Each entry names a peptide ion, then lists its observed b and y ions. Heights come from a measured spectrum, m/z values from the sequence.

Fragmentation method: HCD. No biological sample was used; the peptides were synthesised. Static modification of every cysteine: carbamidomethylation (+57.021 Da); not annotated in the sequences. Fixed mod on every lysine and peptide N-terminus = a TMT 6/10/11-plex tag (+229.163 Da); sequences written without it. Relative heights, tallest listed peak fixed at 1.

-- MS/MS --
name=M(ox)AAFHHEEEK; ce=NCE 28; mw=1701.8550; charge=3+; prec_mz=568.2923
m/z       I(rel)    Ion
-----------------------------
376.276   0.100     y1
377.206   0.030     b1
402.207   0.050     b5^2+
450.735   1.000     y5^2+
470.737   0.150     b6^2+
505.318   0.190     y2
519.264   0.090     y6^2+
535.258   0.220     b7^2+
599.779   0.090     b8^2+
634.361   0.450     y3
663.836   0.040     y9^2+
666.348   0.130     b4
763.404   0.510     y4
803.407   0.310     b5
900.462   0.080     y5

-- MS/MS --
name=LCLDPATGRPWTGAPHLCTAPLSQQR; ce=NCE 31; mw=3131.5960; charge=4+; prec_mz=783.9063
m/z       I(rel)    Ion
-----------------------------
175.119   0.076     y1
343.254   0.057     b1
364.706   0.057     y6^2+
503.285   0.038     b2
518.268   0.057     y4
530.764   0.019     y9^2+
587.306   0.038     y10^2+
607.332   0.094     b9^2+
616.369   0.019     b3
631.352   0.038     y5
654.007   0.358     b16^3+
655.835   0.019     y11^2+
691.702   0.113     b17^3+
704.362   0.094     y12^2+
728.405   0.773     y6
731.396   1.000     b4
745.045   0.132     b18^3+
745.380   0.245     y20^3+
778.728   0.094     b19^3+
799.442   0.264     y7
801.410   0.509     y22^3+
802.407   0.585     b20^3+
818.915   0.019     y15^2+
827.932   0.113     b13^2+
828.449   0.132     b5
863.451   0.679     b14^2+
899.486   0.019     b6
900.490   0.340     y8
911.977   0.094     b15^2+
960.481   0.057     y17^2+
980.507   0.245     b16^2+
1037.049  0.038     b17^2+
1060.520  0.547     y9
1173.604  0.226     y10
1201.611  0.038     y22^2+
1203.106  0.019     b20^2+
1310.663  0.038     y11

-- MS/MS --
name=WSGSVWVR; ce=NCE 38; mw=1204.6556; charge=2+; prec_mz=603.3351
m/z       I(rel)    Ion
-----------------------------
175.119   1.000     y1
274.187   0.070     y2
416.250   0.190     b1
460.267   0.070     y3
503.282   0.080     b2
559.335   0.040     y4
560.303   0.070     b3
646.367   0.030     y5
647.335   0.450     b4
703.389   0.130     y6
746.403   0.770     b5
790.421   0.420     y7
932.483   0.370     b6
1031.551  0.150     b7

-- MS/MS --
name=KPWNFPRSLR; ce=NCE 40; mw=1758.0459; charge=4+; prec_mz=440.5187
m/z       I(rel)    Ion
-----------------------------
175.119   1.000     y1
259.157   0.021     y6^3+
288.203   0.118     y2
294.218   0.850     b1^2+
314.698   0.108     y5^2+
342.744   0.118     b2^2+
375.235   0.344     y3
388.232   0.086     y6^2+
391.549   0.021     y9^3+
435.784   0.516     b3^2+
445.254   0.108     y7^2+
462.280   0.065     b7^3+
492.805   0.796     b4^2+
528.985   0.065     b9^3+
538.293   0.161     y8^2+
566.339   0.086     b5^2+
586.820   0.785     y9^2+
587.428   0.151     b1
614.866   0.032     b6^2+
628.389   0.086     y5
775.457   0.043     y6
889.500   0.086     y7
984.603   0.021     b4
1075.580  0.032     y8
1172.632  0.129     y9

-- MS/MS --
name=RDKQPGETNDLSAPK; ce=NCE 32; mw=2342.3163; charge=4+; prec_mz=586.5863
m/z       I(rel)    Ion
-----------------------------
237.168   0.470     y2^2+
272.686   0.040     y3^2+
376.276   0.120     y1
423.915   0.020     b7^3+
473.328   0.800     y2
493.811   0.020     b4^2+
495.612   0.020     b9^3+
501.298   0.020     b2
533.955   1.000     b10^3+
544.366   0.110     y3
571.649   0.290     b11^3+
600.660   0.390     b12^3+
615.016   0.030     y13^3+
624.339   0.120     b13^3+
631.398   0.230     y4
635.369   0.020     b7^2+
742.915   0.020     b9^2+
744.482   0.020     y5
800.428   0.260     b10^2+
856.970   0.070     b11^2+
900.486   0.090     b12^2+
922.020   0.020     y13^2+
936.005   0.060     b13^2+

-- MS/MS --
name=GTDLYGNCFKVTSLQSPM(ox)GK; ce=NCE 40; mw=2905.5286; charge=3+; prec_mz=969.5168
m/z       I(rel)    Ion
-----------------------------
287.192   0.160     b1
376.276   0.280     y1
388.239   0.070     b2
433.297   0.320     y2
503.266   1.000     b3
616.350   0.280     b4
677.385   0.440     y4
764.417   0.050     y5
779.414   0.210     b5
807.921   0.350     b10^2+
836.435   0.140     b6
857.455   0.150     b11^2+
907.979   0.160     b12^2+
950.478   0.170     b7
951.495   0.230     b13^2+
1008.037  0.120     b14^2+
1072.067  0.100     b15^2+
1092.592  0.030     y8
1110.509  0.120     b8
1115.583  0.030     b16^2+
1193.640  0.030     y9
1257.577  0.120     b9
1614.835  0.030     b10

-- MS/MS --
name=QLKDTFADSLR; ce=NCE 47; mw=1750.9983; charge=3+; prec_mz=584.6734
m/z       I(rel)    Ion
-----------------------------
120.081   0.230     imm F
175.119   0.990     y1
288.203   0.080     y2
358.229   0.550     b1
375.235   1.000     y3
414.789   0.080     b3^2+
471.313   0.160     b2
472.302   0.470     b4^2+
490.262   0.070     y4
522.826   0.180     b5^2+
561.299   0.060     y5
596.361   0.080     b6^2+
631.879   0.050     b7^2+
689.393   0.160     b8^2+
697.896   0.020     y10^2+
708.367   0.070     y6
809.415   0.260     y7
924.442   0.060     y8

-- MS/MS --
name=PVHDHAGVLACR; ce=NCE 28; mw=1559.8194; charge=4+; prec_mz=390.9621
m/z       I(rel)    Ion
-----------------------------
175.119   0.080     y1
203.597   0.030     y3^2+
260.139   0.070     y4^2+
272.484   0.020     b5^3+
296.163   0.030     b6^3+
315.170   0.120     b7^3+
335.150   0.200     y2
339.692   0.020     b4^2+
406.187   0.750     y3
408.222   0.320     b5^2+
426.291   0.040     b2
443.740   0.200     b6^2+
472.251   1.000     b7^2+
519.271   0.300     y4
521.785   0.380     b8^2+
563.350   0.020     b3
578.327   0.030     b9^2+
618.339   0.020     y5
675.361   0.020     y6
678.377   0.060     b4